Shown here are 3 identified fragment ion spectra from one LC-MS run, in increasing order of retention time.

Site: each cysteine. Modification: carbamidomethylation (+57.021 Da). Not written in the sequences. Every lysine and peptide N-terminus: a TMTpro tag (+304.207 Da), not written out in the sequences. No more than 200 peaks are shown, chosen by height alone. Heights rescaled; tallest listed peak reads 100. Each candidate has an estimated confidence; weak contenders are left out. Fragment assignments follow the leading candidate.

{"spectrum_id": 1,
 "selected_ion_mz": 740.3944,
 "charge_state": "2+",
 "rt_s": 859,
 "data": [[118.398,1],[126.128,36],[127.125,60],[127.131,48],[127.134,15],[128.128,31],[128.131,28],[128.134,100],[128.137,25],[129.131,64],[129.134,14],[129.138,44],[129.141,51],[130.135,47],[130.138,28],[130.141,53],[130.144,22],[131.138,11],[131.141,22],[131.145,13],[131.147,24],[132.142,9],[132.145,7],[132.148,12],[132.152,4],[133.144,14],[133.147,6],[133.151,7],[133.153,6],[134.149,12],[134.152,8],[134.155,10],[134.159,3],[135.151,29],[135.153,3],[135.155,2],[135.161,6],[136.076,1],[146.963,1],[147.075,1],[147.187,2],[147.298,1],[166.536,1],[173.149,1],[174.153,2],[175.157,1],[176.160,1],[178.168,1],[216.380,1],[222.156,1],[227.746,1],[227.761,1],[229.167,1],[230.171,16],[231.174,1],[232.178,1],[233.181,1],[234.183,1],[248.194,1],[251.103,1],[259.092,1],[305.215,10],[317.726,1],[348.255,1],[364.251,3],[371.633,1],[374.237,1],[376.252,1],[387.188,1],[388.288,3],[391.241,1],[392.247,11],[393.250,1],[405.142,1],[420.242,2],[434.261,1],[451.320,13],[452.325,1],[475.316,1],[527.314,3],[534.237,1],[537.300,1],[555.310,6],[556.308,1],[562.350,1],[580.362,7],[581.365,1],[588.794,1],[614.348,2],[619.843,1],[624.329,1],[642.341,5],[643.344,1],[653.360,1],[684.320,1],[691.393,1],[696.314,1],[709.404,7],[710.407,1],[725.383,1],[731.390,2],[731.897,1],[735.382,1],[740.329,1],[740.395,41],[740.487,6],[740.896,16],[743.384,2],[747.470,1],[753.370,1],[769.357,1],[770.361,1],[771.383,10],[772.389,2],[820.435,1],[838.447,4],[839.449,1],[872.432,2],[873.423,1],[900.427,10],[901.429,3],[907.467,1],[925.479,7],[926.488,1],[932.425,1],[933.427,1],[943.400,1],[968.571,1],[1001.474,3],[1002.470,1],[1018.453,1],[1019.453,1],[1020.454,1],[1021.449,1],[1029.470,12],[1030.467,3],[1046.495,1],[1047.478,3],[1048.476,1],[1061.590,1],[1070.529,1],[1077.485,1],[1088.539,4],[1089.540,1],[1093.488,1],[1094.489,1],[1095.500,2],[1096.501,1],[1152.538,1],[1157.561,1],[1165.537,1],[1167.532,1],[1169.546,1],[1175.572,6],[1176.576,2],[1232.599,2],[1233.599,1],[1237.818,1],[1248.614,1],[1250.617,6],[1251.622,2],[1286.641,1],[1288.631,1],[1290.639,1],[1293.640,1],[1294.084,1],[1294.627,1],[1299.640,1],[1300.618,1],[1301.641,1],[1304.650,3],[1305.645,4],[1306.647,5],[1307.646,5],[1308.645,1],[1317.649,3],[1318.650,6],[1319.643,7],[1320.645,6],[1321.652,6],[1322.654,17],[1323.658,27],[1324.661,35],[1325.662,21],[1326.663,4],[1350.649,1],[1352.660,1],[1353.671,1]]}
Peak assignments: y1+ (451.320) | y2+ (580.362) | y3+ (709.404) | y4+ (838.447) | y5+ (925.479) | y6+ (1088.539) | b1+ (392.247) | b2+ (555.310) | b3+ (642.341) | b4+ (771.383) | b5+ (900.427) | b6+ (1029.470) | y2-H2O+ (562.350) | y3-H2O+ (691.393) | y4-H2O+ (820.435) | y5-H2O+ (907.467) | y6-H2O+ (1070.529) | b2-H2O+ (537.300) | b3-H2O+ (624.329) | b4-H2O+ (753.370) | a1+ (364.251) | a2+ (527.314) | a3+ (614.348) | a4+ (743.384) | a5+ (872.432) | a6+ (1001.474) | precursor-H2O++ (731.390) | precursor++ (740.395) | imm Y (136.076) | whole tag (305.215) | reporter (126.128) | reporter (127.125) | reporter (127.131) | reporter (127.134) | reporter (128.128) | reporter (128.131) | reporter (128.134) | reporter (128.137) | reporter (129.131) | reporter (129.134) | reporter (129.138) | reporter (129.141) | reporter (130.135) | reporter (130.138) | reporter (130.141) | reporter (130.144) | reporter (131.138) | reporter (131.141) | reporter (131.145) | reporter (131.147) | reporter (132.142) | reporter (132.145) | reporter (132.148) | reporter (132.152) | reporter (133.144) | reporter (133.147) | reporter (133.151) | reporter (133.153) | reporter (134.149) | reporter (134.152) | reporter (134.155) | reporter (134.159) | reporter (135.151) | reporter (135.153) | reporter (135.155) | reporter (135.161) | b1+ 13C (393.250) | y1+ 13C (452.325) | b2+ 13C (556.308) | y2+ 13C (581.365) | b3+ 13C (643.344) | y3+ 13C (710.407) | precursor-H2O++ 13C (731.897) | precursor++ 13C (740.896) | b4+ 13C (772.389) | y4+ 13C (839.449) | b5+ 13C (901.429) | y5+ 13C (926.488) | a6+ 13C (1002.470) | b6+ 13C (1030.467) | y6+ 13C (1089.540)
Putative peptide: SYSEEEK
How sure: 0.99
Calculated mass: 1478.7750 Da
Precursor error: -0.5 ppm

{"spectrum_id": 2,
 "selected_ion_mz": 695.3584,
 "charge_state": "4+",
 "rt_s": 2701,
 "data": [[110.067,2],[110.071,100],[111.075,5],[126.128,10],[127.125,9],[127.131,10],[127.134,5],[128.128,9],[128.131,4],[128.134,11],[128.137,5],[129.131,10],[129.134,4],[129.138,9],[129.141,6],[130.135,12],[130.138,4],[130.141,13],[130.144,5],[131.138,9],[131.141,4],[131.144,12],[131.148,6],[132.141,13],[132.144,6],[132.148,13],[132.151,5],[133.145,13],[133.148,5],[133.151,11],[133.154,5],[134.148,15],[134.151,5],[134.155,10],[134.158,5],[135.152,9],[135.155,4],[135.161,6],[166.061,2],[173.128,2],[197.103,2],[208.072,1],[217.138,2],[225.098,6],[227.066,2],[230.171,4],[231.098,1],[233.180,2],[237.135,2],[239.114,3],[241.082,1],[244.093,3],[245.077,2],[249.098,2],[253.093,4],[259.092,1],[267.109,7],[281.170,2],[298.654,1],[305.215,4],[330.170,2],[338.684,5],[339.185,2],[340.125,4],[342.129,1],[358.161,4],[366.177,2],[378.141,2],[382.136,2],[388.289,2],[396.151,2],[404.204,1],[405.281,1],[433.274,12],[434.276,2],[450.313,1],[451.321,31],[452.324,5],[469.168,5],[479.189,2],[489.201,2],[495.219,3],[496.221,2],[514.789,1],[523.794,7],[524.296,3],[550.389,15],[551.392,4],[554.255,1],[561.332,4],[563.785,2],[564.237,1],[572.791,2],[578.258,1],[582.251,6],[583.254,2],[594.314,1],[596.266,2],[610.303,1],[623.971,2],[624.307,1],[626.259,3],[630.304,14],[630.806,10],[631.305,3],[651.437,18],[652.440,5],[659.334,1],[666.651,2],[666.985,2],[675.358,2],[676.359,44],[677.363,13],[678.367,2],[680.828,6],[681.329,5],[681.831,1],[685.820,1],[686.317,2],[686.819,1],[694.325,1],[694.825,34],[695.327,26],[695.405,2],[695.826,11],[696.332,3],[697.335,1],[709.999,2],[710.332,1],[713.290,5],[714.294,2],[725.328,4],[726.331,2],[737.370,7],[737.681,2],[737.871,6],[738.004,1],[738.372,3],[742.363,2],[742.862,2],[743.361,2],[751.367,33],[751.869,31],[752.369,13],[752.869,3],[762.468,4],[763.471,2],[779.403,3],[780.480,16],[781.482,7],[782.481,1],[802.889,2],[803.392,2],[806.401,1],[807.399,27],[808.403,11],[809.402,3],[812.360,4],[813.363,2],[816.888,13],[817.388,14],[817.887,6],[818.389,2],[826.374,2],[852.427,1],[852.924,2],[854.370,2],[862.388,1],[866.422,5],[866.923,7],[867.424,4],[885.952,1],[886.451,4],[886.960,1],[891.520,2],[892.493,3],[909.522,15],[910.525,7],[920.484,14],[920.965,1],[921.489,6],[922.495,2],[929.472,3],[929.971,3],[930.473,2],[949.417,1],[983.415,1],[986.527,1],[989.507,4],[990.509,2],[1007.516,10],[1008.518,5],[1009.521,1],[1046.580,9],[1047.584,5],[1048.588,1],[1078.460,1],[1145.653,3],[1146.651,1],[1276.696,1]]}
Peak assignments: y1+ (451.321) | y2+ (550.389) | y3+ (651.437) | y4+ (780.480) | y5+ (909.522) | y6+ (1046.580) | y6++ (523.794) | y7+ (1145.653) | y8+ (1276.696) | y12++ (885.952) | y13++ (929.472) | b1+ (433.274) | b2+ (561.332) | b3+ (676.359) | b4+ (807.399) | b5+ (920.484) | b6+ (1007.516) | b7++ (572.791) | b8++ (630.304) | b10++ (751.367) | b11++ (816.888) | b12++ (866.422) | b14+++ (666.651) | y4-H2O+ (762.468) | y5-H2O+ (891.520) | y5-NH3+ (892.493) | y6-H2O++ (514.789) | y13-NH3++ (920.965) | b3-NH3+ (659.334) | b6-H2O+ (989.507) | b7-H2O++ (563.785) | b9-H2O++ (685.820) | b9-NH3++ (686.317) | b10-H2O++ (742.363) | a1+ (405.281) | a4+ (779.403) | int SH-CO (197.103) | int SH (225.098) | int DE-H2O (227.066) | int ET (231.098) | int VH (237.135) | int HE-CO (239.114) | int EE-H2O (241.082) | int QD (244.093) | int DE (245.077) | int HE-H2O (249.098) | int HD (253.093) | int EE (259.092) | int HE (267.109) | int SHD (340.125) | int DEL (358.161) | int VHE (366.177) | int HEE-H2O (378.141) | int HDE (382.136) | int HEE (396.151) | int SHDE (469.168) | int DELM (489.201) | int HDEL (495.219) | imm H (110.071) | whole tag (305.215) | reporter (126.128) | reporter (127.125) | reporter (127.131) | reporter (127.134) | reporter (128.128) | reporter (128.131) | reporter (128.134) | reporter (128.137) | reporter (129.131) | reporter (129.134) | reporter (129.138) | reporter (129.141) | reporter (130.135) | reporter (130.138) | reporter (130.141) | reporter (130.144) | reporter (131.138) | reporter (131.141) | reporter (131.144) | reporter (131.148) | reporter (132.141) | reporter (132.144) | reporter (132.148) | reporter (132.151) | reporter (133.145) | reporter (133.148) | reporter (133.151) | reporter (133.154) | reporter (134.148) | reporter (134.151) | reporter (134.155) | reporter (134.158) | reporter (135.152) | reporter (135.155) | reporter (135.161) | imm H 13C (111.075) | b1+ 13C (434.276) | y1+ 13C (452.324) | int HDEL 13C (496.221) | y6++ 13C (524.296) | y2+ 13C (551.392) | b8++ 13C (630.806) | b8++ 13C2 (631.305) | y3+ 13C (652.440) | b14+++ 13C (666.985) | b3+ 13C (677.363) | b3+ 13C2 (678.367) | b9-NH3++ 13C (686.819) | b10-H2O++ 13C (742.862) | b10-H2O++ 13C2 (743.361) | b10++ 13C (751.869) | b10++ 13C2 (752.369) | b10++ 13C3 (752.869) | y4-H2O+ 13C (763.471) | y4+ 13C (781.482) | y4+ 13C2 (782.481) | b4+ 13C (808.403) | b4+ 13C2 (809.402) | b11++ 13C (817.388) | b11++ 13C2 (817.887) | b11++ 13C3 (818.389) | b12++ 13C (866.923) | b12++ 13C2 (867.424) | y12++ 13C (886.451) | y12++ 13C2 (886.960) | y5+ 13C (910.525) | b5+ 13C (921.489) | b5+ 13C2 (922.495) | y13++ 13C (929.971) | y13++ 13C2 (930.473) | b6-H2O+ 13C (990.509) | b6+ 13C (1008.518) | b6+ 13C2 (1009.521) | y6+ 13C (1047.584) | y6+ 13C2 (1048.588) | y7+ 13C (1146.651)
Putative peptide: QQDMISHDELMVHEETVK selected as M+1
How sure: 0.99
Calculated mass: 2776.4021 Da

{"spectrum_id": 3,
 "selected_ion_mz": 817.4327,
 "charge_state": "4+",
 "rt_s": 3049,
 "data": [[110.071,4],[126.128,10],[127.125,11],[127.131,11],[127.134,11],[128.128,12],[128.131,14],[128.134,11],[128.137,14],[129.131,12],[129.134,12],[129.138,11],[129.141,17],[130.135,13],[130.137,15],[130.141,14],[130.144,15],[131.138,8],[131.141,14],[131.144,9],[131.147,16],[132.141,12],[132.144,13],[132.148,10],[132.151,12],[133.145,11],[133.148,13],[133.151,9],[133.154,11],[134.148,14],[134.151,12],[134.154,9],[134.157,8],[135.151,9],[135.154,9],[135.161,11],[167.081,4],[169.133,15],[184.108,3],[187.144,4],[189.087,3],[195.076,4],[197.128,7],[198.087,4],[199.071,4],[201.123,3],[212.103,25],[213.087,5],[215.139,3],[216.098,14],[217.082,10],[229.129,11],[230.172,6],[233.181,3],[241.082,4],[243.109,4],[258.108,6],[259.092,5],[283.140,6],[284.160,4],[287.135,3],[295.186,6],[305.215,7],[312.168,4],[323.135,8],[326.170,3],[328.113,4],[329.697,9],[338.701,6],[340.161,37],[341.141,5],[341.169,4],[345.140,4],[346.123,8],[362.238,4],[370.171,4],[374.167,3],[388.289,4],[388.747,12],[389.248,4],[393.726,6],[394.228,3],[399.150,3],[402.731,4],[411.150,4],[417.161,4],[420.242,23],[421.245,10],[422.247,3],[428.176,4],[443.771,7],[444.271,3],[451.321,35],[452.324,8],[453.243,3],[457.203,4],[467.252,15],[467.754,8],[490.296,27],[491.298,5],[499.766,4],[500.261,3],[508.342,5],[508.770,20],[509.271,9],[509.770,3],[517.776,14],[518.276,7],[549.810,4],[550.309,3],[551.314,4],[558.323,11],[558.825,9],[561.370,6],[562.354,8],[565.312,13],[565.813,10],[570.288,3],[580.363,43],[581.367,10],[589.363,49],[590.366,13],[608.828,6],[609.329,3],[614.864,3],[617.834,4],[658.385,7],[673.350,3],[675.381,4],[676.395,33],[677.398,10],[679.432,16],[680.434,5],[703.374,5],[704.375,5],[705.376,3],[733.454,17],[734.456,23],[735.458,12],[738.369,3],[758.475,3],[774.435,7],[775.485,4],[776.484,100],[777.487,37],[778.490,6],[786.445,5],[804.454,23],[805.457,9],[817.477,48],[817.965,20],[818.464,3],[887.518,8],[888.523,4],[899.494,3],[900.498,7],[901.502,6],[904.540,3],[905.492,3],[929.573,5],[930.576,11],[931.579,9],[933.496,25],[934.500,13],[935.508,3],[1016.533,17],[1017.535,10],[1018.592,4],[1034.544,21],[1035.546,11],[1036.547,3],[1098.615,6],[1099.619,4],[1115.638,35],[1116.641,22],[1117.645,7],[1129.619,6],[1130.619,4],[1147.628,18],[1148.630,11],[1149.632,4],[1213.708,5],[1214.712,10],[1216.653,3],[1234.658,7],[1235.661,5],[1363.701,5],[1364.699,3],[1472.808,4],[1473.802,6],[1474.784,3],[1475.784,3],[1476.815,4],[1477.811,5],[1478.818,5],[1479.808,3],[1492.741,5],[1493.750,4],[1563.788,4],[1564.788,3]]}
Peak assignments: y1+ (451.321) | y2+ (580.363) | y3+ (679.432) | y4+ (776.484) | y4++ (388.747) | y5+ (904.540) | y6+ (1018.592) | y7+ (1115.638) | y7++ (558.323) | y8++ (614.864) | y16++ (1016.533) | b1+ (362.238) | b2+ (490.296) | b3+ (589.363) | b4+ (676.395) | b5+ (804.454) | b6+ (933.496) | b7+ (1034.544) | b8+ (1147.628) | b9+ (1234.658) | b10+ (1363.701) | b11+ (1492.741) | b12+ (1563.788) | y2-H2O+ (562.354) | y4-H2O+ (758.475) | y5-NH3+ (887.518) | y5-H2O++ (443.771) | y7-NH3+ (1098.615) | y7-NH3++ (549.810) | b4-H2O+ (658.385) | b5-H2O+ (786.445) | b8-H2O+ (1129.619) | b9-H2O+ (1216.653) | a3+ (561.370) | int PV-CO (169.133) | int PN-CO (184.108) | int TL-CO (187.144) | int SE-CO (189.087) | int PV (197.128) | int SQ-H2O (198.087) | int SE-H2O (199.071) | int LS (201.123) | int PN (212.103) | int TL (215.139) | int SQ (216.098) | int SE (217.082) | int EE-H2O (241.082) | int NQ (243.109) | int QE (258.108) | int EE (259.092) | int SQA (287.135) | int PVE (326.170) | int SEE-H2O (328.113) | int PNQ (340.161) | int SQE (345.140) | int SEE (346.123) | int ASSQ (374.167) | int SEEA (417.161) | int LPNQ (453.243) | whole tag (305.215) | reporter (126.128) | reporter (127.125) | reporter (127.131) | reporter (127.134) | reporter (128.128) | reporter (128.131) | reporter (128.134) | reporter (128.137) | reporter (129.131) | reporter (129.134) | reporter (129.138) | reporter (129.141) | reporter (130.135) | reporter (130.137) | reporter (130.141) | reporter (130.144) | reporter (131.138) | reporter (131.141) | reporter (131.144) | reporter (131.147) | reporter (132.141) | reporter (132.144) | reporter (132.148) | reporter (132.151) | reporter (133.145) | reporter (133.148) | reporter (133.151) | reporter (133.154) | reporter (134.148) | reporter (134.151) | reporter (134.154) | reporter (134.157) | reporter (135.151) | reporter (135.154) | reporter (135.161) | y4++ 13C (389.248) | y5-H2O++ 13C (444.271) | y1+ 13C (452.324) | b2+ 13C (491.298) | y7-NH3++ 13C (550.309) | y7++ 13C (558.825) | y2+ 13C (581.367) | b3+ 13C (590.366) | b4+ 13C (677.398) | y3+ 13C (680.434) | y4+ 13C (777.487) | y4+ 13C2 (778.490) | b5+ 13C (805.457) | y5-NH3+ 13C (888.523) | b6+ 13C (934.500) | b6+ 13C2 (935.508) | b7+ 13C (1035.546) | b7+ 13C2 (1036.547) | y7-NH3+ 13C (1099.619) | y7+ 13C (1116.641) | y7+ 13C2 (1117.645) | b8-H2O+ 13C (1130.619) | b8+ 13C (1148.630) | b8+ 13C2 (1149.632) | b9+ 13C (1235.661) | b10+ 13C (1364.699) | b11+ 13C (1493.750) | b12+ 13C (1564.788)
Putative peptide: GQVSQETLSEEASSQATLPNQPVEK selected as M+1
How sure: 0.85
Alternatives: GQVSQETLSEEASSQ[Deamidated]ATLPNQPVEK [0.15]
The 1 Da shift has two readings: isotope or deamidation.
Calculated mass: 3264.6971 Da

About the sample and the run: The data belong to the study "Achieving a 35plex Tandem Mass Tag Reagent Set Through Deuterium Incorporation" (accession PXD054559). Species of origin: Homo sapiens. The sample: material: cells. Protein cleavage by trypsin. The fragmentation method was HCD.